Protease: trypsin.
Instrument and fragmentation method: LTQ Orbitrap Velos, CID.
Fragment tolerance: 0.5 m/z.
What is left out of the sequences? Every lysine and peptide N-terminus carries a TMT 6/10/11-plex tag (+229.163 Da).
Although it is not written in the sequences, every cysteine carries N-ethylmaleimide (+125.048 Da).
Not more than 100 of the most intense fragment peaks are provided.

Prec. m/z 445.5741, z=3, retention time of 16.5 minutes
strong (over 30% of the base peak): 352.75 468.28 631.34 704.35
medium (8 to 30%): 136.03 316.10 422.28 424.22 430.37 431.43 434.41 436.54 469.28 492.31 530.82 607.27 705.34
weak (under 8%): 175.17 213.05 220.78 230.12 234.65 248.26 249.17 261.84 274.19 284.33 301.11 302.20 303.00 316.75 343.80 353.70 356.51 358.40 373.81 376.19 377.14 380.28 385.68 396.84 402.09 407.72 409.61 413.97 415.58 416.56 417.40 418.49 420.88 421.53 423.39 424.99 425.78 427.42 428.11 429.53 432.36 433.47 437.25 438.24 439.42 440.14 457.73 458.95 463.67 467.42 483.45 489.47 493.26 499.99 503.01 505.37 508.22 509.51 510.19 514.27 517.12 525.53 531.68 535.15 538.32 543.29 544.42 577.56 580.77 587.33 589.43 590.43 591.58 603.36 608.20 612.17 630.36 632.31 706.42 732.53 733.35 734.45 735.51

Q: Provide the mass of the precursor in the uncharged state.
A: 1333.700 Da; that is (m/z − 1.00728) times 3.

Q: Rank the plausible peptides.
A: THYPDAFVR
Estimated confidence: good

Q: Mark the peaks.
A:
175.17  y1
492.31  y4
607.27  y5
704.35  y6
352.75  y6++
434.41  y7++
468.28  b2
631.34  b3
316.10  b3++
422.28  b5++
457.73  b6++
580.77  b8++
603.36  a3
136.03  Y immonium
469.28  b2 13C
493.26  y4 13C
608.20  y5 13C
632.31  b3 13C
705.34  y6 13C

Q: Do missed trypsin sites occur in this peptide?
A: It has none.

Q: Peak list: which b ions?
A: b2, b3, b5, b6 and b8.